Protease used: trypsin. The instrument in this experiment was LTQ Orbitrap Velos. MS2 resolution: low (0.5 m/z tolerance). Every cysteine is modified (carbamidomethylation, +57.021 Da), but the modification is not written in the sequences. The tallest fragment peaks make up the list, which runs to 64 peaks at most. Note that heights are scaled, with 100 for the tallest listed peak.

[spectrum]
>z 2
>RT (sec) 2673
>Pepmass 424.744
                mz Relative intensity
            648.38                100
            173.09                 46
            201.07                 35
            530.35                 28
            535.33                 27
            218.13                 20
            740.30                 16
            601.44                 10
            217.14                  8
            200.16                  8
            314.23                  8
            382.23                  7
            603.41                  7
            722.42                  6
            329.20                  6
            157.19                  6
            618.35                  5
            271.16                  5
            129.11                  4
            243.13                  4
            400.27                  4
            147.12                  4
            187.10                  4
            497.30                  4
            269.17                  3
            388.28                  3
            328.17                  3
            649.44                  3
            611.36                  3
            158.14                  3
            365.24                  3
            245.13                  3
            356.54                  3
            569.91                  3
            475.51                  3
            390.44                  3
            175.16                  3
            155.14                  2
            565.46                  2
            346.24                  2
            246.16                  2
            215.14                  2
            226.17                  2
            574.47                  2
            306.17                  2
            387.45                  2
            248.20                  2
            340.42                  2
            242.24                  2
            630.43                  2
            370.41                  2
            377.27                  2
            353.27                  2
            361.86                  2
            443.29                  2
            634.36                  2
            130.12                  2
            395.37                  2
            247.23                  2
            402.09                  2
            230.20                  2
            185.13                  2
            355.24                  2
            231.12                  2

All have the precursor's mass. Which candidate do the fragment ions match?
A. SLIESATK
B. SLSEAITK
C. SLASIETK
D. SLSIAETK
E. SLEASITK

SLIESATK, candidate A.

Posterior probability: 0.99
Fragment annotation: 648.38 [y6] | 173.09 [a2] | 201.07 [b2] | 530.35 [b5] | 535.33 [y5] | 601.44 [b6] | 314.23 [b3] | 129.11 [y1-H2O] | 147.12 [y1] | 388.28 [y4-H2O] | 649.44 [y6 isotope] | 248.20 [y2] | 630.43 [y6-H2O] | 443.29 [b4]